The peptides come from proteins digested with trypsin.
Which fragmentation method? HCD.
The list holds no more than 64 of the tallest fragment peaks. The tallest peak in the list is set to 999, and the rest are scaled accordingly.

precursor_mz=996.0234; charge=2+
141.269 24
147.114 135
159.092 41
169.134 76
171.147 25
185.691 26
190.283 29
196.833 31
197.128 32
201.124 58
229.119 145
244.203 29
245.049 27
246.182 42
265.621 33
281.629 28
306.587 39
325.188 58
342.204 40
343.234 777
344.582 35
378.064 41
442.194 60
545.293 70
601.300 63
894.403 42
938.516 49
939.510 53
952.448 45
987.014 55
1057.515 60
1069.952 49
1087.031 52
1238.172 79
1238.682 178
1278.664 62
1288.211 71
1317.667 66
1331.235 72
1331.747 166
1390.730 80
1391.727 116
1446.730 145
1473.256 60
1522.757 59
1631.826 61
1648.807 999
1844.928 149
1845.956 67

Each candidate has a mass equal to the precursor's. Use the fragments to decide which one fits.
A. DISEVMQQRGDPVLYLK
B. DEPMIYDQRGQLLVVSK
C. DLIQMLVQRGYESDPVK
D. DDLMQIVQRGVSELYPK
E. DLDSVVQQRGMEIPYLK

It is C, DLIQMLVQRGYESDPVK. Tally of matched b and y ions: 4 for A, 3 for B, 12 for C, 3 for D and 4 for E.

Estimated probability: 99%
Peak identities: y1 = 147.114, internal-PV-28 = 169.134, internal-PV = 197.128, a2 = 201.124, b2 = 229.119, y2 = 246.182, b3 = 342.204, y3 = 343.234, y5 = 545.293, b5 = 601.300, y16^2 = 938.516, prec-18^2 = 987.014, y12 = 1390.730, y12+i = 1391.727, b12 = 1446.730, y14-18 = 1631.826, b14 = 1648.807, b16 = 1844.928